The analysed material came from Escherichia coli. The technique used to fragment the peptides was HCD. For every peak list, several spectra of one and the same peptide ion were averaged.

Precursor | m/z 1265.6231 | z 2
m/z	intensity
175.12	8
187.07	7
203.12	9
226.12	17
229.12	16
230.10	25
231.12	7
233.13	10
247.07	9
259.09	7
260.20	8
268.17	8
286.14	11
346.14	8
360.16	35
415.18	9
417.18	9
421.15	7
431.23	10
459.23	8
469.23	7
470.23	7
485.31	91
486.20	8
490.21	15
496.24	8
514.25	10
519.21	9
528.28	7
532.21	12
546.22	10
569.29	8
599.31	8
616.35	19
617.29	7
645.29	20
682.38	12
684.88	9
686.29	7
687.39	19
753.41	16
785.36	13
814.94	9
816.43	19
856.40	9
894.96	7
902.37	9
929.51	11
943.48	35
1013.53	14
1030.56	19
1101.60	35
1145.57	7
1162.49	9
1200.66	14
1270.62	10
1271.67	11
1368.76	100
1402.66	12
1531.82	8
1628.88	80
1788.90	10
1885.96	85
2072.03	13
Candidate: LDMVGEPC[Carbamidomethyl]PYPAVATLEAMPQLK 0.99
Modified residues: carbamidomethylation on C8 | Elemental formula: C112H180N26O34S3 | Theoretical neutral mass: 2529.2317 Da | Matched intensity: 77% | Residues the ladder does not order: L1-D2, G5-E6, P11-A12, P20-Q21, L22-K23
Peaks accounted for: 260.20 y2, 485.31 y4, 616.35 y5, 687.39 y6, 816.43 y7, 929.51 y8, 1030.56 y9, 1101.60 y10, 1200.66 y11, 1368.76 y13, 684.88 y13++, 1531.82 y14, 1628.88 y15, 814.94 y15++, 1788.90 y16, 894.96 y16++, 1885.96 y17, 943.48 y17++, 2072.03 y19, 229.12 b2, 360.16 b3, 459.23 b4, 645.29 b6, 902.37 b8, 1162.49 b10, 1013.53 y9-NH3, 431.23 a4, 617.29 a6, 187.07 int. GE, 203.12 int. MV-CO, 226.12 int. PQ, 231.12 int. MV, 247.07 int. DM, 268.17 int. PAV, 286.14 int. VGE, 346.14 int. DMV, 417.18 int. MVGE, 421.15 int. C[Carbamidomethyl]PY, 528.28 int. PYPAV, 686.29 int. PC[Carbamidomethyl]PYPA